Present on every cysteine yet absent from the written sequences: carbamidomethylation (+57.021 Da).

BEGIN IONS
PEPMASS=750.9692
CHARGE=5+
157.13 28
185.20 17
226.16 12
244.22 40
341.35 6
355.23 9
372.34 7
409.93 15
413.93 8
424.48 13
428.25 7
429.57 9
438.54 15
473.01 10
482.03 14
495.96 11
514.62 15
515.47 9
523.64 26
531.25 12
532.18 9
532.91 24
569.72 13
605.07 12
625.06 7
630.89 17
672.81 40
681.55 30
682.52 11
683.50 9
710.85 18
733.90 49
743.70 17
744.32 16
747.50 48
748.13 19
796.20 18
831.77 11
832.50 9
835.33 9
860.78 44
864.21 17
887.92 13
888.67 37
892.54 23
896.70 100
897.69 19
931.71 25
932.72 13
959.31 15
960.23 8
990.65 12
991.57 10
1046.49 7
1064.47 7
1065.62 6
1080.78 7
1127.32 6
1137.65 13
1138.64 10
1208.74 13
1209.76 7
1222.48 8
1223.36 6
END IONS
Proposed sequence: SPQN[+0.9840]SHSHSTPSSSVRPNSPSPTALAFGDHPIVQPK at M+1
P(correct): 75%
Alternatives: SPQ[+0.9840]NSHSHSTPSSSVRPNSPSPTALAFGDHPIVQPK at M+1 (prob. 10%)
Species: Homo sapiens
Explained peaks (best match):
244.22,y2
372.34,y3
681.55,y6
341.35,y6^2
409.93,y7^2
990.65,y9
495.96,y9^2
1137.65,y10
1208.74,y11
605.07,y11^2
796.20,y15^2
931.71,y18^2
864.21,y25^3
959.31,y28^3
185.20,b2
428.25,b4
1064.47,b10
532.91,b10^2
625.06,b12^2
1080.78,b21^2
1127.32,b33^3
226.16,y2-H2O
355.23,y3-NH3
1046.49,b10-H2O
157.13,a2 or b3^2
887.92,b17^2 or y17^2
682.52,y6 M+1
1138.64,y10 M+1
1209.76,y11 M+1

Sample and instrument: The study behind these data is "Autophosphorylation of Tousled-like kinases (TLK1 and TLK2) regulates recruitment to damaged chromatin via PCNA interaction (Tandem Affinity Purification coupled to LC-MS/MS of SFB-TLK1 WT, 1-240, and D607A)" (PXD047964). Organism(s): Homo sapiens. Recorded for this sample: strain: HEK293T; material: cells; treatment: tandem affinity purification with SFB-TLK1 bait; extract: streptavidin and S-protein affinity purified complexes. The protease here was trypsin. Acquisition instrument: Orbitrap Fusion Lumos. Fragments were measured at unit resolution, so match them within 0.5 m/z.